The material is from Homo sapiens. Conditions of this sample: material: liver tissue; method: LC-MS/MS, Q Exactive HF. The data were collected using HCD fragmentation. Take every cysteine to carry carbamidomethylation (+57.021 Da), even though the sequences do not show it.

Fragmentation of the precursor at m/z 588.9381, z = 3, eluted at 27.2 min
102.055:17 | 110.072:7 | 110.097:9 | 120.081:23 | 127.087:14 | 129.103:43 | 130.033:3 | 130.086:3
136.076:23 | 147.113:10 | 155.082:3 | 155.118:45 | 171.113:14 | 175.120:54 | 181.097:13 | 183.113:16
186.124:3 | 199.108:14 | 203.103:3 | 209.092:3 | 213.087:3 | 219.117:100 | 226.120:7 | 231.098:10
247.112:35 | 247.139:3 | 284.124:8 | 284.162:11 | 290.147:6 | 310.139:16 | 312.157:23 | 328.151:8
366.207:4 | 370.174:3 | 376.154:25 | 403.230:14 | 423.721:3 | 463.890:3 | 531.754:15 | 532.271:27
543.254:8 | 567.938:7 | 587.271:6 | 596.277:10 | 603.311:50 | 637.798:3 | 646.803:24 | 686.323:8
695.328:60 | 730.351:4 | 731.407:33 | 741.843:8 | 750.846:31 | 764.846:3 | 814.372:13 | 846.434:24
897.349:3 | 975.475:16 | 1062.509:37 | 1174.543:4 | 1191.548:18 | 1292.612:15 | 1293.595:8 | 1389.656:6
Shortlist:
* M[Oxidation]VEPTESEDKAELDR (prob. 99%)
PTMs: oxidation on M1 | Calculated monoisotopic mass: 1763.7884 Da | Explained intensity: 73% | Backbone bonds with an ion: 13 of 14 | Source protein: Glycine dehydrogenase (decarboxylating), mitochondrial (GLDC, P23378) | Protein positions: 904-918 | Residues whose order the peaks leave open: M1-V2
Fragment annotation: y1 at 175.120, y2 at 290.147, y3 at 403.230, y4 at 532.271, y5 at 603.311, y6 at 731.407, y6++ at 366.207, y7 at 846.434, y7++ at 423.721, y8 at 975.475, y9 at 1062.509, y9++ at 531.754, y10 at 1191.548, y10++ at 596.277, y11 at 1292.612, y11++ at 646.803, y12 at 1389.656, y12++ at 695.328, y12+++ at 463.890, b2 at 247.112, b3 at 376.154, y10-H2O++ at 587.271, y11-H2O++ at 637.798, y12-H2O++ at 686.323, y13-H2O++ at 750.846, b2-CH4SO at 183.113, b3-CH4SO at 312.157, a2 at 219.117, internal-PT-CO at 171.113, internal-PT-H2O at 181.097, internal-PT at 199.108, internal-TE-CO at 203.103, internal-TE-H2O at 213.087, internal-TE at 231.098, internal-EPT-H2O at 310.139, internal-EPT at 328.151, Imm-E at 102.055